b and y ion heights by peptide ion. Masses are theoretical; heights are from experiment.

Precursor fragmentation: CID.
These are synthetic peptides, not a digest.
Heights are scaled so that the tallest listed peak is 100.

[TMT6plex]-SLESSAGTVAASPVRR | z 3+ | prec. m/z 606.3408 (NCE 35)
-----
175.119   8 "y1"
264.174   8 "y4^2+"
307.690   6 "y5^2+"
317.202   10 "b1"
331.220   2 "y2"
343.209   6 "y6^2+"
378.727   15 "y7^2+"
428.262   13 "y8^2+"
430.286   19 "b2"
478.785   8 "y9^2+"
507.296   12 "y10^2+"
527.341   29 "y4"
542.815   15 "y11^2+"
559.329   38 "b3"
586.331   33 "y12^2+"
614.373   8 "y5"
629.847   54 "y13^2+"
646.361   15 "b4"
685.410   31 "y6"
694.367   19 "y14^2+"
733.393   27 "b5"
750.910   29 "y15^2+"
756.448   40 "y7"
804.430   29 "b6"
821.952   100 "b15^2+"
855.516   8 "y8"
861.452   19 "b7"
962.499   29 "b8"
1013.585   2 "y10"
1061.568   4 "b9"
1132.605   4 "b10"
1203.642   4 "b11"
1290.674   2 "b12"
-----

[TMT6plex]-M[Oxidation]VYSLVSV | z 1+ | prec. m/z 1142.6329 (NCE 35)
-----
377.206   2 "b1"
476.274   4 "b2"
639.337   9 "b3"
726.369   11 "b4"
839.453   37 "b5"
938.522   100 "b6"
1025.554   37 "b7"
-----

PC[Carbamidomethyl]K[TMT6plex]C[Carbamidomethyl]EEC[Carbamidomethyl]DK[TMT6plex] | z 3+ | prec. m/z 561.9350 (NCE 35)
-----
258.091   16 "b2"
308.178   26 "b3^2+"
326.170   8 "y3^2+"
376.276   69 "y1"
388.193   30 "b4^2+"
390.692   1 "y4^2+"
452.715   84 "b5^2+"
455.213   3 "y5^2+"
491.303   55 "y2"
517.236   100 "b6^2+"
535.228   20 "y6^2+"
597.251   24 "b7^2+"
615.349   11 "b3"
651.333   94 "y3"
654.765   51 "b8^2+"
713.857   76 "y7^2+"
775.379   3 "b4"
780.376   54 "y4"
793.872   36 "y8^2+"
904.422   4 "b5"
909.419   13 "y5"
1033.464   3 "b6"
1069.449   6 "y6"
-----

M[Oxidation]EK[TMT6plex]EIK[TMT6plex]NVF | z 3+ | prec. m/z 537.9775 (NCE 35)
-----
265.155   7 "y2"
277.085   13 "b2"
317.675   27 "b3^2+"
368.731   7 "y4^2+"
379.198   7 "y3"
382.197   40 "b4^2+"
425.273   20 "y5^2+"
438.739   53 "b5^2+"
489.795   33 "y6^2+"
617.367   100 "b6^2+"
634.343   20 "b3"
668.424   27 "y7^2+"
674.389   53 "b7^2+"
723.923   13 "b8^2+"
736.456   53 "y4"
763.386   13 "b4"
849.540   13 "y5"
-----

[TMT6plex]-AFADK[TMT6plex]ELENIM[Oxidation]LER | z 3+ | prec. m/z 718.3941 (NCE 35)
-----
301.207   5 "b1"
304.162   1 "y2"
417.246   3 "y3"
448.276   6 "b2"
496.302   9 "b5^2+"
519.313   4 "b3"
560.824   35 "b6^2+"
564.281   2 "y4"
617.366   12 "b7^2+"
634.340   100 "b4"
677.365   5 "y5"
681.887   54 "b8^2+"
738.909   10 "b9^2+"
760.421   75 "y10^2+"
791.408   10 "y6"
795.451   21 "b10^2+"
817.935   3 "y11^2+"
853.453   6 "y12^2+"
868.968   21 "b11^2+"
920.451   3 "y7"
925.510   10 "b12^2+"
926.987   17 "y13^2+"
990.032   15 "b13^2+"
991.598   6 "b5"
1033.535   10 "y8"
1162.577   1 "y9"
-----

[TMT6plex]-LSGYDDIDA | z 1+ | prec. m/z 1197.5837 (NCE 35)
-----
343.254   2 "b1"
430.286   4 "b2"
487.308   4 "b3"
650.371   7 "b4"
765.398   44 "b5"
880.425   100 "b6"
993.509   26 "b7"
1108.536   88 "b8"
-----

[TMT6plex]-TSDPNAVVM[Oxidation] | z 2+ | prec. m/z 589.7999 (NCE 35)
-----
166.053   2 "y1"
265.122   49 "y2"
364.190   9 "y3"
418.250   2 "b2"
435.227   14 "y4"
533.277   7 "b3"
549.270   8 "y5"
646.323   3 "y6"
744.373   4 "b5"
761.350   1 "y7"
815.410   17 "b6"
914.478   100 "b7"
1013.547   64 "b8"
-----

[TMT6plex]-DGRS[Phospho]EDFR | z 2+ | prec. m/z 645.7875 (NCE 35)
-----
322.187   100 "y2"
345.197   24 "b1"
363.163   2 "b4^2+"
367.131   5 "y5^2+"
402.219   6 "b2"
427.684   2 "b5^2+"
437.214   5 "y3"
445.182   6 "y6^2+"
473.693   6 "y7^2+"
485.197   2 "b6^2+"
558.320   8 "b3"
566.257   10 "y4"
725.318   2 "b4"
733.255   3 "y5"
854.361   6 "b5"
889.356   7 "y6"
946.378   16 "y7"
969.388   53 "b6"
1116.456   4 "b7"
-----

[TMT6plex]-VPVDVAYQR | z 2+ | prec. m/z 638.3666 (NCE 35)
-----
329.239   34 "b1"
466.241   1 "y3"
525.360   2 "b3"
537.278   2 "y4"
640.387   1 "b4"
739.455   3 "b5"
751.373   3 "y6"
810.492   8 "b6"
947.495   100 "y8"
973.556   4 "b7"
1101.614   4 "b8"
-----

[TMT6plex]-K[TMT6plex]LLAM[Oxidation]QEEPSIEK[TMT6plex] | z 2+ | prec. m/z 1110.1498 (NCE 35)
-----
376.276   14 "y1"
587.428   29 "b1"
700.512   14 "b2"
802.487   100 "y5"
813.596   29 "b3"
884.633   29 "b4"
931.530   29 "y6"
1031.669   29 "b5"
1288.770   14 "b7"
1417.812   57 "b8"
1632.872   14 "y12"
1844.024   29 "b12"
-----

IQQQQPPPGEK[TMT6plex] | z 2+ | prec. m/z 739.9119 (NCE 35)
-----
242.150   1 "b2"
370.208   4 "b3"
376.276   3 "y1"
427.253   4 "y6^2+"
498.267   5 "b4"
619.341   7 "y9^2+"
626.326   42 "b5"
659.393   3 "y4"
723.378   6 "b6"
756.445   8 "y5"
853.498   100 "y6"
981.557   4 "y7"
1103.548   2 "b10"
1109.615   2 "y8"
-----

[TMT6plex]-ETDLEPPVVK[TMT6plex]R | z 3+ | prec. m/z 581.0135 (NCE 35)
-----
359.213   1 "b1"
414.287   2 "y5^2+"
462.813   100 "y6^2+"
688.371   4 "b4"
691.914   2 "y10^2+"
783.961   2 "b10^2+"
817.414   27 "b5"
827.566   1 "y5"
924.619   2 "y6"
-----

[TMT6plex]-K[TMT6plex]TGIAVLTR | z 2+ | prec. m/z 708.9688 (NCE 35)
-----
276.167   4 "y2"
389.251   7 "y3"
415.758   7 "y8^2+"
429.794   9 "b4^2+"
465.313   58 "b5^2+"
488.319   7 "y4"
514.847   100 "b6^2+"
559.356   20 "y5"
571.389   84 "b7^2+"
587.428   44 "b1"
621.913   45 "b8^2+"
672.440   31 "y6"
688.476   84 "b2"
729.462   18 "y7"
745.497   9 "b3"
830.509   56 "y8"
858.581   18 "b4"
929.618   27 "b5"
1028.687   29 "b6"
1141.771   27 "b7"
1242.819   47 "b8"
-----